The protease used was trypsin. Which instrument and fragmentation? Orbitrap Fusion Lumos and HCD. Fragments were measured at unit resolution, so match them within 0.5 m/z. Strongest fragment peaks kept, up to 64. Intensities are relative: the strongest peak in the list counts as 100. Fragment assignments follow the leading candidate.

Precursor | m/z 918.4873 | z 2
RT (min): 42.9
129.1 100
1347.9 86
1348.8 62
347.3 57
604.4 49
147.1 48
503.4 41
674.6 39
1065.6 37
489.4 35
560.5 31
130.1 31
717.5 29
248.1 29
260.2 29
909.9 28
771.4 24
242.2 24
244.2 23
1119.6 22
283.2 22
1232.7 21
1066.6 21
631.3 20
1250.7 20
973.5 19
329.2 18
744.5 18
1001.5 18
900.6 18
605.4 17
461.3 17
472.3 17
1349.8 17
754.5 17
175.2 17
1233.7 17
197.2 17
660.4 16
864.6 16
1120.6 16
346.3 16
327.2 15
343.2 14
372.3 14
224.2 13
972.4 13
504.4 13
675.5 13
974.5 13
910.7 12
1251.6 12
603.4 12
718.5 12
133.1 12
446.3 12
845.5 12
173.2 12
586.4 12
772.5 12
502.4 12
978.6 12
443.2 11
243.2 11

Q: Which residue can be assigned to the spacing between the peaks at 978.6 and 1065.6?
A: With a residue mass of 87.0, serine (S) matches the gap of 87.0.

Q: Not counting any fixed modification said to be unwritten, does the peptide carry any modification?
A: Modified: yes (carbamidomethylation on C4).

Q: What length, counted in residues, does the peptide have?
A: The peptide is 17 residues long.

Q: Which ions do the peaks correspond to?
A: 147.1 y1+, 260.2 y2+, 347.3 y3+, 446.3 y4+, 503.4 y5+, 604.4 y6+, 717.5 y7+, 864.6 y8+, 978.6 y9+, 1065.6 y10+, 1250.7 y12+, 1347.9 y13+, 674.6 y13++, 754.5 y14++, 242.2 b2+, 329.2 b3+, 489.4 b4+, 771.4 b7+, 972.4 b9+, 1119.6 b10+, 560.5 b10++, 1232.7 b11+, 129.1 y1-H2O+, 224.2 b2-H2O+, 472.3 b4-NH3+, 461.3 a4+, 586.4 b5+ or y6-H2O+, 845.5 b16++ or y16-H2O++, 504.4 y5+ isotope, 605.4 y6+ isotope, 718.5 y7+ isotope, 772.5 b7+ isotope, 1066.6 y10+ isotope, 1120.6 b10+ isotope, 1251.6 y12+ isotope, 1348.8 y13+ isotope

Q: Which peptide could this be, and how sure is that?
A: {"KLSC(cam)PGQSNFLTGVSIK": 0.99}

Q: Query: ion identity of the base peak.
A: m/z 129.1 is y1-H2O+: the last residue (K), charge 1+ after loss of water.

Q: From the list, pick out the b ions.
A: b2, b3, b4, b7, b9, b10 and b11.

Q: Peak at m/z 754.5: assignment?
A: The annotation at m/z 754.5 is y14++, which stands for the last 14 residues (CPGQSNFLTGVSIK), charge 2+.